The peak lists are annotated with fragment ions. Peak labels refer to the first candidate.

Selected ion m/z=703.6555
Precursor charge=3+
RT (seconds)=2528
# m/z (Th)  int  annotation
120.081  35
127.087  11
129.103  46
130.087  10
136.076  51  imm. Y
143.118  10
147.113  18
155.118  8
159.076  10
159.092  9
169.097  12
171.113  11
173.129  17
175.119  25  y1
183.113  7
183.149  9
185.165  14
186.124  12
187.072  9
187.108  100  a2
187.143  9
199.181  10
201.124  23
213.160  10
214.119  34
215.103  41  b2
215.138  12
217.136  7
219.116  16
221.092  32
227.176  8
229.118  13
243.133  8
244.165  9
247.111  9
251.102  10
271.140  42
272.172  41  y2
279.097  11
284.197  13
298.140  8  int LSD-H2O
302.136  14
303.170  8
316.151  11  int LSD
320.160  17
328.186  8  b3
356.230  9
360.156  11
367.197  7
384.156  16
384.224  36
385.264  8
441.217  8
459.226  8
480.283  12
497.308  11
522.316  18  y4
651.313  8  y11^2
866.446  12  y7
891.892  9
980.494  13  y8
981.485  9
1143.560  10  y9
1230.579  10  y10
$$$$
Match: DVLSDYDASYNTQDHLPR (99%)
Formula: C90H133N25O34
Calculated monoisotopic mass: 2107.9447 Da
Matched intensity: 33%
Bonds covered: 10 of 17
Measured neutral mass: 2107.945 Da
Termini: one end was not made by the enzyme

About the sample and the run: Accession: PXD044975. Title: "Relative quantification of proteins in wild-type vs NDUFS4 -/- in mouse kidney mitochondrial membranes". Derived from Mus musculus. The sample: material: kidney mitochondrial membranes; genotype: wild type; health: healthy; time: age 4-5 weeks. Protein digestion was performed with trypsin. Fragmentation by HCD; spectra measured on Q Exactive HF.